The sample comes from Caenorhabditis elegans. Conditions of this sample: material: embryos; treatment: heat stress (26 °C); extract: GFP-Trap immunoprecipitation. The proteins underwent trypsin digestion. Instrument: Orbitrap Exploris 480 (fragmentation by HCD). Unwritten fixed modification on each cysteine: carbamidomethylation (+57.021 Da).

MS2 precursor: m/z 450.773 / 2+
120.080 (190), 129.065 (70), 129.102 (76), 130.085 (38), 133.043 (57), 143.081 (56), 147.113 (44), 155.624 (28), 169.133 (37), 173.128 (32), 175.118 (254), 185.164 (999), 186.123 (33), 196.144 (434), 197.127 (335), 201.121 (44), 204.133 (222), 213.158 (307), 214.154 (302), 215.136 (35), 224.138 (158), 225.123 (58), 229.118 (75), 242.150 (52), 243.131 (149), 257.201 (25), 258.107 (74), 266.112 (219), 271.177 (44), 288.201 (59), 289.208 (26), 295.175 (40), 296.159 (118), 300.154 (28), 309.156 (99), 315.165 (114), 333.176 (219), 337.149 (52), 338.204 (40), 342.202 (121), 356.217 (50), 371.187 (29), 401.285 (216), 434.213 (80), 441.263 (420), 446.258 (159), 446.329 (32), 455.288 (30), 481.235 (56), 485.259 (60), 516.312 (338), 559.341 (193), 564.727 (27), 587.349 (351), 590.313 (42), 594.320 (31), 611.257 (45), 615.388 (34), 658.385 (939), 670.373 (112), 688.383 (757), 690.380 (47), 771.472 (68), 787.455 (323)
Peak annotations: 147.11: y1 +K | 204.13: y2 +G | 333.18: y3 +E | 446.26: y4 +L | 559.34: y5 +L | 688.38: y6 +E | 787.46: y7 +V | 213.16: b2 +IV | 342.20: b3 +E | 455.29: b4 +L | 129.10: y1-H2O | 130.09: y1-NH3 | 186.12: y2-H2O | 315.17: y3-H2O | 670.37: y6-H2O | 185.16: a2 | 300.15: int(LEG) | 338.20: int(ELL-H2O) | 356.22: int(ELL) | 485.26: int(ELLE)
Best match: IVELLEGK
Conf.: almost certain
Modified residues: none
Elemental formula: C41H73N9O13
Calculated monoisotopic mass: 899.5328 Da
Explained intensity: 40%
Backbone bonds with an ion: 7 of 7
Protein match: Glutathione-independent glyoxalase DJR-1.1 (djr-1.1, P90994)
Organism: Caenorhabditis elegans
Observed mass: 899.531 Da
Order taken from the database: none